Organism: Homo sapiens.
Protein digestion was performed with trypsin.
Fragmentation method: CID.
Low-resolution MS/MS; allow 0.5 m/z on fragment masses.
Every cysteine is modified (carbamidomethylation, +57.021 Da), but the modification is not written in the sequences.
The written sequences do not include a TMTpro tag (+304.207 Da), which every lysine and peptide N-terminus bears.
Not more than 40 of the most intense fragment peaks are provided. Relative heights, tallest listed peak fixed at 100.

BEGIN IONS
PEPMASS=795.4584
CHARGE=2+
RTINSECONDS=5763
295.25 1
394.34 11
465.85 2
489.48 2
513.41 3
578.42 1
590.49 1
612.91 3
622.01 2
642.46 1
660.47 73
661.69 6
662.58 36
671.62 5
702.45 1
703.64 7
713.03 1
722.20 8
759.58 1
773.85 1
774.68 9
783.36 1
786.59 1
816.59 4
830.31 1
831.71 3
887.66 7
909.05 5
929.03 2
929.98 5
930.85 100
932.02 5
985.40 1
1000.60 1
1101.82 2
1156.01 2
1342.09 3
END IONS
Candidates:
1. AITIAGVPQSVTE (confidence 99%)
PTMs: only the fixed ones | Formula: C64[13C]7H121N15[15N]2O23 | Calculated monoisotopic mass: 1588.8997 Da | Mass error: +1.6 ppm | Peptide ends: one end was not made by the enzyme
Fragment ions:
- 489.48: b(2)
- 642.46: y(6)-H2O
- 660.47: y(6)
- 703.64: b(4)
- 774.68: b(5)
- 816.59: y(8)
- 831.71: b(6)
- 887.66: y(9)
- 930.85: b(7)
- 932.02: b(7) 13C
- 1342.09: b(11)